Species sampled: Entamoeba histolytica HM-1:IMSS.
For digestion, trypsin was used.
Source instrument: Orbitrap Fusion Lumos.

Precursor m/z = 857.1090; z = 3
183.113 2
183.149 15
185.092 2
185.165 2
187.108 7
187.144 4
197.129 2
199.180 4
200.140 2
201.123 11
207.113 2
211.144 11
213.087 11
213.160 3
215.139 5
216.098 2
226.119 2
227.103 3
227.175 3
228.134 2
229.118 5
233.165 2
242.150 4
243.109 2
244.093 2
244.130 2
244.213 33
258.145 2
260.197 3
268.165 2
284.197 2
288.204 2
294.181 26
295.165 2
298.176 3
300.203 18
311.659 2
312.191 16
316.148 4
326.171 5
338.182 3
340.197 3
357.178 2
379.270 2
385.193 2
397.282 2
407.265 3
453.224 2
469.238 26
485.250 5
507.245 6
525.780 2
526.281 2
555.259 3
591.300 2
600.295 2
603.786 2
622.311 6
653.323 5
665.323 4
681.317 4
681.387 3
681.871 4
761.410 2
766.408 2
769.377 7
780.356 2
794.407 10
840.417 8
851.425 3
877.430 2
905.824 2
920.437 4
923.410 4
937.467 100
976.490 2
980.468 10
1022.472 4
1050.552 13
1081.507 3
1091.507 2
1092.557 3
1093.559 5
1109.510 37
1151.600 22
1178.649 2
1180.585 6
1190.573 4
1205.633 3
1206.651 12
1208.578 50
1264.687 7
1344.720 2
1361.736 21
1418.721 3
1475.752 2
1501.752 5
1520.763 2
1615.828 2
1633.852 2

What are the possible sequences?
1. SVEIDHLGEEVPLTLPAFHFYR [99%]

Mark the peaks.
- 183.15: int. PL-CO
- 187.11: b2
- 187.14: int. LT-CO
- 197.13: int. VP
- 201.12: int. VE-CO
- 211.14: int. PL
- 215.14: int. LT
- 229.12: int. VE
- 294.18: int. PLT-H2O
- 311.66: y4++
- 312.19: int. PLT
- 316.15: b3
- 326.17: int. EVP
- 338.18: y2
- 385.19: y5++
- 453.22: int. PAFH
- 469.24: y7++
- 485.25: y3
- 525.78: y8++
- 526.28: y8++ 13C
- 555.26: b10++
- 600.30: int. PAFHF
- 622.31: y4
- 653.32: b12++
- 681.32: b6
- 766.41: a7
- 769.38: y5
- 794.41: b7
- 840.42: y6
- 851.43: b8
- 920.44: y7-NH3
- 937.47: y7
- 980.47: b9
- 1050.55: y8
- 1091.51: b10-H2O
- 1109.51: b10
- 1151.60: y9
- 1180.59: a11
- 1190.57: b11-H2O
- 1208.58: b11
- 1264.69: y10
- 1344.72: y11-NH3
- 1361.74: y11
- 1418.72: b13
- 1501.75: b14-H2O

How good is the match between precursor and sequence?
Using the theoretical m/z of 857.1077, one obtains an error of +1.5 ppm.

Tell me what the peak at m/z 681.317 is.
The peak at m/z 681.317 is b6: the first 6 residues (SVEIDH), charge 1+.

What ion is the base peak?
m/z 937.467: y7, the last 7 residues (PAFHFYR), charge 1+.